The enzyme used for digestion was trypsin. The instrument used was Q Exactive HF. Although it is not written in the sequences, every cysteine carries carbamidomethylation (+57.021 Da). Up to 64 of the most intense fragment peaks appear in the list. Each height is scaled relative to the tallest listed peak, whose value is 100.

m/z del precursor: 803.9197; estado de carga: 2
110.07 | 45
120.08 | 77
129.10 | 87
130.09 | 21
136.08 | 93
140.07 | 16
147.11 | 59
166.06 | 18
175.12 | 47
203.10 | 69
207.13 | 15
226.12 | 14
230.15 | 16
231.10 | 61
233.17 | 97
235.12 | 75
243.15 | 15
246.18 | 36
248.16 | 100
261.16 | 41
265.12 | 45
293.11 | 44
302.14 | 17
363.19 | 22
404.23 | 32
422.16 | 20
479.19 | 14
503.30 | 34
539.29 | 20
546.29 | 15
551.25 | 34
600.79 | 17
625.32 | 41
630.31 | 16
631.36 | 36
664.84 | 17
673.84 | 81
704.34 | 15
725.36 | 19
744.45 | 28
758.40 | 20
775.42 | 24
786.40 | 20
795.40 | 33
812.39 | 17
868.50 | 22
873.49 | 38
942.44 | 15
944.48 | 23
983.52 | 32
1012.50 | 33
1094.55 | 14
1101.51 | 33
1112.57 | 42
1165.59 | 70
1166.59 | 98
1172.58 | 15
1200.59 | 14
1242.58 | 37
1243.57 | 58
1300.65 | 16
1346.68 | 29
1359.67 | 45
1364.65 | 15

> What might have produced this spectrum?
FIPHEN[Deamidated]GVHTIDVK
Match probability: 95%

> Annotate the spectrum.
m/z 147.11: y(1)
m/z 246.18: y(2)
m/z 868.50: y(8)
m/z 983.52: y(9)
m/z 1112.57: y(10)
m/z 625.32: y(11)^2
m/z 1346.68: y(12)
m/z 673.84: y(12)^2
m/z 261.16: b(2)
m/z 129.10: y(1)-H2O
m/z 130.09: y(1)-NH3
m/z 1094.55: y(10)-H2O
m/z 664.84: y(12)-H2O^2
m/z 243.15: b(2)-H2O
m/z 233.17: a(2)
m/z 795.40: precursor-NH3^2
m/z 479.19: int. PHEN[Deamidated]
m/z 110.07: immonium H
m/z 120.08: immonium F

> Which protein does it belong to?
Filamin-B (FLNB, O75369), residues 2347 to 2360.

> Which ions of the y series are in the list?
y1, y2, y8, y9, y10, y11 and y12.